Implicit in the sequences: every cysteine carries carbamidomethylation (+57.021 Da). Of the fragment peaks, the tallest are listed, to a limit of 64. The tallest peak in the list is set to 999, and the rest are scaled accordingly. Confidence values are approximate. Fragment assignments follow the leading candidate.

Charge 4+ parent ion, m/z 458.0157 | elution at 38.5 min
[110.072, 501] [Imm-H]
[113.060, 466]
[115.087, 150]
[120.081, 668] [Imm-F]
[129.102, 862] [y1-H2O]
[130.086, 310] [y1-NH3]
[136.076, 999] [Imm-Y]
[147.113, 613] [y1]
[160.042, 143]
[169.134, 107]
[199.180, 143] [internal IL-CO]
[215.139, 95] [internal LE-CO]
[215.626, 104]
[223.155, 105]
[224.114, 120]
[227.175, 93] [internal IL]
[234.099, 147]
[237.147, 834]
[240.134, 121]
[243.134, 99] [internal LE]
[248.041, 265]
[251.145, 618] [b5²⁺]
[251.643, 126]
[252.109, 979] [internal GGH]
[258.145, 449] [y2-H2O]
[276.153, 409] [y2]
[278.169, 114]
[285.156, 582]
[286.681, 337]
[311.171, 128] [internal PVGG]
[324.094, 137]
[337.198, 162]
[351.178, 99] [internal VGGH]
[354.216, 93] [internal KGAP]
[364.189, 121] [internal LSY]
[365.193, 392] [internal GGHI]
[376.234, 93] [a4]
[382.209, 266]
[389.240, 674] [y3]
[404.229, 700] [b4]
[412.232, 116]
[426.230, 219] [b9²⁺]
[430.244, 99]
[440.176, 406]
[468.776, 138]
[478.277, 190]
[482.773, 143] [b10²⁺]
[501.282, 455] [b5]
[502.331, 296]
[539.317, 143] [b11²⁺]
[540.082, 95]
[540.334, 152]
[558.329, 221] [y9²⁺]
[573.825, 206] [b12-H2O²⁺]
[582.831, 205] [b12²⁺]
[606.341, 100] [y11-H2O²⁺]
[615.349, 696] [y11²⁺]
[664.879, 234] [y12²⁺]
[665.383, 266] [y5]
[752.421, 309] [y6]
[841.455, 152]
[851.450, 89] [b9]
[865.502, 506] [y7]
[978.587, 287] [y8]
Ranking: {"FKGAPVGGHILSYLLEK": "99%"}
PTMs: none
Monoisotopic mass: 1828.0247 Da
Precursor error: +4.9 ppm
Share of listed intensity explained: 69%
Bond coverage: 11 of 16
Organism: Homo sapiens
Observed mass: 1828.034 Da
Stretches of unproven order: F1-A4, Y13-L14

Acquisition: The sample material stems from Homo sapiens. Experimental condition: strain: HUVEC; material: endothelial cell lysate immunoprecipitate; method: nanoLC-MS/MS Q Exactive, label-free DDA. Method used for fragmentation: HCD.